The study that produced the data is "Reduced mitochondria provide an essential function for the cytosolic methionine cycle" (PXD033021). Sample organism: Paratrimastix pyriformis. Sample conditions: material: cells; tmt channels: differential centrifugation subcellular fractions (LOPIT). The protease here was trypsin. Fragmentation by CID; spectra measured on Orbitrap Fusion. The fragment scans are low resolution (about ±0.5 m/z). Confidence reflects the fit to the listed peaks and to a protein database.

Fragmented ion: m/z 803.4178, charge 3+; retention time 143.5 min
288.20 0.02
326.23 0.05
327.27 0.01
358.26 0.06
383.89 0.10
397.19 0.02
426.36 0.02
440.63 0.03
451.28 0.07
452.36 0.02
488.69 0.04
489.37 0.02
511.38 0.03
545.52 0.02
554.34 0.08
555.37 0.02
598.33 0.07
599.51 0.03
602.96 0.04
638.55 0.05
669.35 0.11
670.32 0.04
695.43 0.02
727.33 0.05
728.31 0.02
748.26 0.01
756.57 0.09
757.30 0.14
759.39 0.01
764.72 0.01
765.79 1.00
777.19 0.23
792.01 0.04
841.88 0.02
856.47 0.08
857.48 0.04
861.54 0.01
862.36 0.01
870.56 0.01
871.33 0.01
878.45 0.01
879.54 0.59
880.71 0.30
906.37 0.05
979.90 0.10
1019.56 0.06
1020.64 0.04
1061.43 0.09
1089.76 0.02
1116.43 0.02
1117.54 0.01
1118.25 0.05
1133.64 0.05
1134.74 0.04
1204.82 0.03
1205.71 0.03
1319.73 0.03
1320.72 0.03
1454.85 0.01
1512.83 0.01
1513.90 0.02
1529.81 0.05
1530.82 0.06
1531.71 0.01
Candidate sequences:
- (+229.16)-QPVDPLPLDANYEEFYLR (99%)
Chemical formula: C109[13C]4H167N24[15N]O33
Mass error: +2.2 ppm
Matched intensity: 82%
Cleavages seen: 14 of 17
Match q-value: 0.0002
Protein: Uncharacterized protein (PAPYR_6354, A0ABQ8UFN8)
Taxon: Paratrimastix pyriformis
Stretches of unproven order: P2-V3, P7-L8, L17-R18
Peaks accounted for: y(2) = 288.20, b(1) = 358.26, b(5)++ = 383.89, y(3) = 451.28, y(3) iso1 = 452.36, b(3) = 554.34, b(3) iso1 = 555.37, y(4) = 598.33, y(4) iso1 = 599.51, b(10)++ = 638.55, b(4) = 669.35, b(4) iso1 = 670.32, y(5) = 727.33, y(5) iso1 = 728.31, y(12)-H2O++ = 756.57, y(12)++ = 765.79, b(12)++ = 777.19, y(6) = 856.47, y(6) iso1 = 857.48, b(6) = 879.54, b(6) iso1 = 880.71, b(15)++ = 979.90, y(7) = 1019.56, y(7) iso1 = 1020.64, b(16)++ = 1061.43, y(8) = 1133.64, y(8) iso1 = 1134.74, b(9) = 1204.82, y(10) = 1319.73, y(10) iso1 = 1320.72, y(12) = 1529.81, y(12) iso1 = 1530.82